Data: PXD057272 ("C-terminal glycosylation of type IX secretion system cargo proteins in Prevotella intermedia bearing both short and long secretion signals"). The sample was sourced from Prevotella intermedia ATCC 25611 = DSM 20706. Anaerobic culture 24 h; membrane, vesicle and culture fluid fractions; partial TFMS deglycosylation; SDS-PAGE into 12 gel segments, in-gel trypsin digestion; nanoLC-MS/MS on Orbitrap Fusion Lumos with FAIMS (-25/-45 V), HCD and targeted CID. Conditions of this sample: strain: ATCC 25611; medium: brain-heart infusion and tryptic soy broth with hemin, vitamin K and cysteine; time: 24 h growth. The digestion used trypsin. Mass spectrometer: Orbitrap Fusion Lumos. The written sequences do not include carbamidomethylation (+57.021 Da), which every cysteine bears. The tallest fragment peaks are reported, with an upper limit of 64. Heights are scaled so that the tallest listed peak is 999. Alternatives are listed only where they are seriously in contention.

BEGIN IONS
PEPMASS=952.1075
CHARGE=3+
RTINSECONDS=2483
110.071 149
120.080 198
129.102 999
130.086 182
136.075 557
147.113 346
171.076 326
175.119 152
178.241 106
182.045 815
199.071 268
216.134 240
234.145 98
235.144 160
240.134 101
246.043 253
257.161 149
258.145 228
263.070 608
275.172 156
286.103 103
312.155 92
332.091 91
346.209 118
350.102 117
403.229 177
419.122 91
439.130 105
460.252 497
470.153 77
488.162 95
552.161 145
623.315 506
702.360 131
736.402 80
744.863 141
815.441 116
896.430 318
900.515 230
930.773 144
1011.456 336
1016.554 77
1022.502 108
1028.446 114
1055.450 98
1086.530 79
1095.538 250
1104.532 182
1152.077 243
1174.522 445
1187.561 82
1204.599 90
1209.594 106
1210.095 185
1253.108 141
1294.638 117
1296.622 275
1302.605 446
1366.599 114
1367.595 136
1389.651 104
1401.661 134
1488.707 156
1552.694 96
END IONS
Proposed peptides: {"DM[+15.9949]SSDIFSRPVDVSKYDCIYGGAQK": "99%"}
Modified residues: oxidation on M2 | Chemical formula: C122H188N32O43S2 | Monoisotopic mass: 2853.2949 Da | Precursor error: +2.0 ppm | Intensity explained: 74% | Bonds covered: 19 of 24 | Source protein: Phosphoserine aminotransferase (serC, A0A2D3L5L3) | Location: 166-190 | Observed mass: 2853.301 Da | Specificity: one end was not made by the enzyme | Stretches of unproven order: D1-M2, F7-R9, P10-D12
Peak assignments: 120.080 imm F; 129.102 y1-H2O; 130.086 y1-NH3; 136.075 imm Y; 147.113 y1; 199.071 b2-CH4SO; 216.134 int SK; 257.161 y2-H2O; 258.145 y2-NH3; 263.070 b2; 275.172 y2; 286.103 b3-CH4SO; 312.155 int PVD; 332.091 b3-H2O; 346.209 y3; 350.102 b3; 403.229 y4; 419.122 b4-H2O; 439.130 int YDC; 460.252 y5; 488.162 b5-CH4SO; 552.161 b5; 623.315 y6; 736.402 y7; 744.863 y13++; 896.430 y8; 930.773 precursor-CH4SO+++; 1011.456 y9; 1055.450 b9; 1086.530 y19-H2O++; 1095.538 y19++; 1152.077 y20++; 1174.522 y10; 1209.594 y21++; 1210.095 y21++ isotope; 1253.108 y22++; 1296.622 y23++; 1302.605 y11; 1366.599 b12; 1367.595 b12 isotope; 1389.651 y12; 1401.661 b13-CH4SO; 1488.707 y13; 1552.694 b14